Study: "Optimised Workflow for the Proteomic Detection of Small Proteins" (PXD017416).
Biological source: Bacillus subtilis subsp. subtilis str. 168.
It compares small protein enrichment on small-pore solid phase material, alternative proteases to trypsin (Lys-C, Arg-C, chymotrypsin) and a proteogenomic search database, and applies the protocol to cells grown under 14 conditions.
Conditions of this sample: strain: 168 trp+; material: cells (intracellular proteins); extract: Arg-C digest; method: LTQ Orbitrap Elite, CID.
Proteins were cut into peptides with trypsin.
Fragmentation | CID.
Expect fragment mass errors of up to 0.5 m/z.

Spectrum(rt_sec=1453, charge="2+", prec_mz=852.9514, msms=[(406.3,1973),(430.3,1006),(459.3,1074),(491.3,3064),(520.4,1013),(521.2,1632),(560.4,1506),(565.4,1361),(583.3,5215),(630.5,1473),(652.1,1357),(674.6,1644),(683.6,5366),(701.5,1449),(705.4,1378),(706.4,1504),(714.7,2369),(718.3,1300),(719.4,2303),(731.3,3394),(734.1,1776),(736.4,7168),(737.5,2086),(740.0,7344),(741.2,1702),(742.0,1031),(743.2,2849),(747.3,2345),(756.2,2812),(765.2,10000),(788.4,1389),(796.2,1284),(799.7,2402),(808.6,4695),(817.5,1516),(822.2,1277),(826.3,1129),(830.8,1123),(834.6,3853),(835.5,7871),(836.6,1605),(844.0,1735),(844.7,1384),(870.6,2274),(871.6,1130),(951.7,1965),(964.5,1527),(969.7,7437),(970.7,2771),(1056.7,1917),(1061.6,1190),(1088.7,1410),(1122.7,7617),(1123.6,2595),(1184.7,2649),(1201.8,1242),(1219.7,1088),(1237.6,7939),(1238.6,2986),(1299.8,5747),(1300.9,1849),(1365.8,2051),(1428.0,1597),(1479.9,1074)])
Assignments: {"406.3": "y4", "521.2": "y5", "736.4": "y7", "835.5": "y8", "964.5": "y9", "1122.7": "y11", "1237.6": "y12", "1365.8": "y13", "683.6": "y13^2", "740.0": "y14^2", "583.3": "b5", "870.6": "b8", "969.7": "b9", "1056.7": "b10", "1184.7": "b11", "1299.8": "b12", "1428.0": "b13", "765.2": "b14^2", "808.6": "b15^2", "719.4": "y7-NH3", "817.5": "y8-H2O", "1219.7": "y12-H2O", "565.4": "b5-H2O", "951.7": "b9-H2O", "844.0": "precursor-H2O^2", "737.5": "y7 isotope", "836.6": "y8 isotope", "871.6": "b8 isotope", "970.7": "b9 isotope", "1123.6": "y11 isotope", "1238.6": "y12 isotope", "1300.9": "b12 isotope"}
Candidates, best first:
* LLLKDGTEVSQDKTSA, probability 0.99
Chemical formula: C72H125N19O28; Theoretical neutral mass: 1703.8941 Da; Share of listed intensity explained: 68%; Organism: Bacillus subtilis; Order taken from the database: G6-T7